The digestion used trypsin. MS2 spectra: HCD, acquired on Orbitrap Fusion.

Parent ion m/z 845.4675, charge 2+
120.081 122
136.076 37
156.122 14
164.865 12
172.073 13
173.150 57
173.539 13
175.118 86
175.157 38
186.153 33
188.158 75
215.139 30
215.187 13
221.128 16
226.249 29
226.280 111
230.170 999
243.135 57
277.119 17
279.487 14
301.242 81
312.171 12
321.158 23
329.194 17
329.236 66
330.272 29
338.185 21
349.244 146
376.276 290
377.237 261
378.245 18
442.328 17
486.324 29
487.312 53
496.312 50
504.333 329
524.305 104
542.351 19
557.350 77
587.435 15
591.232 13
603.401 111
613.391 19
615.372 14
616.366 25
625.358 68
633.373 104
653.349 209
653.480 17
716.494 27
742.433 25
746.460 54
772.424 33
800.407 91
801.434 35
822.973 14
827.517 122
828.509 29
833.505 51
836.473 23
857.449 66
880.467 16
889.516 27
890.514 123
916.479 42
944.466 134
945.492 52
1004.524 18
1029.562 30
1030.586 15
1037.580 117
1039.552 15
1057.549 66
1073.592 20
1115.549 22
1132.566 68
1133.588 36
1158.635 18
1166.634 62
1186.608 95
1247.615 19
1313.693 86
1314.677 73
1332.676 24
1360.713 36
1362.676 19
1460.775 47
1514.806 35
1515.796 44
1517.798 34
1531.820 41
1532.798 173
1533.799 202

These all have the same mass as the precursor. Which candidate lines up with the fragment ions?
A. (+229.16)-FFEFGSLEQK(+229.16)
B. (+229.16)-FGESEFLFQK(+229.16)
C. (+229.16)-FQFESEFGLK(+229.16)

Result: A, (+229.16)-FFEFGSLEQK(+229.16).

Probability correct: 99%
Fragment matches:
y1 +K(+229.16)	376.276
y2 +Q	504.333
y3 +E	633.373
y4 +L	746.460
y5 +S	833.505
y6 +G	890.514
y7 +F	1037.580
y8 +E	1166.634
y9 +F	1313.693
b1 +(+229.16)-F	377.237
b2 +F	524.305
b3 +E	653.349
b4 +F	800.407
b5 +G	857.449
b6 +S	944.466
b7 +L	1057.549
b8 +E	1186.608
b9 +Q	1314.677
y2-H2O	486.324
y2-NH3	487.312
y3-H2O	615.372
b7-H2O	1039.552
a1	349.244
a2	496.312
a3	625.358
a4	772.424
a6	916.479
a7	1029.562
precursor-H2O++	836.473
int(LE-CO)	215.139
int(LE)	243.135
int(FE)	277.119
immonium F	120.081
intact tag	230.170